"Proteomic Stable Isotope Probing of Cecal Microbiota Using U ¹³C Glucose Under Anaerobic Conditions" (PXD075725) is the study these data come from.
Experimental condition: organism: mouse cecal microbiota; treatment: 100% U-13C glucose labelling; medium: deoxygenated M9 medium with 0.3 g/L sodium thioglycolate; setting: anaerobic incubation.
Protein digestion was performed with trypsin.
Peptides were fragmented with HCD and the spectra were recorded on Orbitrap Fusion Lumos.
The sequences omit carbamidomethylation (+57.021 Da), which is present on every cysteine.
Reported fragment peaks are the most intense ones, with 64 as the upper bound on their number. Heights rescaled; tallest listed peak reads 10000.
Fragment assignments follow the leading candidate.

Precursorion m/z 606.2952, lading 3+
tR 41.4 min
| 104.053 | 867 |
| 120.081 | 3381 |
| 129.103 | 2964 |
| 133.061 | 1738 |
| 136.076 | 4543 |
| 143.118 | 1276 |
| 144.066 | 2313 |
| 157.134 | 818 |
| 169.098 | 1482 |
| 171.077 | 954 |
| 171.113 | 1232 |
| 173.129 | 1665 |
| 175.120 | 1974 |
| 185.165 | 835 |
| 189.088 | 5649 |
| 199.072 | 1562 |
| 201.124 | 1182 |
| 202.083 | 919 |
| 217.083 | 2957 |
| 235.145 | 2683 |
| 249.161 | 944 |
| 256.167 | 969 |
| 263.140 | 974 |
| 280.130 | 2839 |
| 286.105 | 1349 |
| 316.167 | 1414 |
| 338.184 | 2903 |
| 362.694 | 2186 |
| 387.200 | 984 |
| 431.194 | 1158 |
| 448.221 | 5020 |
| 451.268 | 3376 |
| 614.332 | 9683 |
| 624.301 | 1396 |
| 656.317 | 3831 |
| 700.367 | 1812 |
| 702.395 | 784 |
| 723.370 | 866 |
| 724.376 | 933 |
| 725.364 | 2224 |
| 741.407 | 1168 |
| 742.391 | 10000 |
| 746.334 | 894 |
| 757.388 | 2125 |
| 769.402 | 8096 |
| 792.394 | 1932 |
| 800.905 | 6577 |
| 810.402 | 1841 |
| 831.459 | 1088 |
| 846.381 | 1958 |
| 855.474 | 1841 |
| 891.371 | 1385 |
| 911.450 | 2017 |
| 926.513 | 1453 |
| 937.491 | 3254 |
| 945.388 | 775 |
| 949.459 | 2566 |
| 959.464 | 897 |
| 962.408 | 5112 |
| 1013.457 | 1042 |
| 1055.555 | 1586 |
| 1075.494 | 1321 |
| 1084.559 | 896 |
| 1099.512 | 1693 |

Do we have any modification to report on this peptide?
None.

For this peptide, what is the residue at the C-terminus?
Arginine [R].

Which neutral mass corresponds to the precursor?
1815.864 Da [(m/z − 1.00728) × 3].

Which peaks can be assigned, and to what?
y5 (742.391), y4 (614.332), y13^2 (800.905), a2 (189.088), b9 (962.408), imm(Y) (136.076), y3 (451.268), b2 (217.083), y2 (338.184), y5-17 (725.364), y12^2 (757.388), y1 (175.120), y13-17^2 (792.394), y6 (855.474), y11^2 (700.367), y8 (1055.555), b2-18 (199.072), y7 (926.513), b8 (891.371), b3-18 (286.105), b10 (1075.494), SN internal (202.083), b9-17 (945.388)

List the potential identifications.
DTSNSEKEAIQYIYR
Est. probability: 99%
Not ruled out: nothing close
Likely also present: IGMTSVFSADGK, 2+, precursor 606.80. Ions: b2 (171.113), y6 (624.301), y7 (723.370), y8 (810.402), y9 (911.450), y11 (1099.512)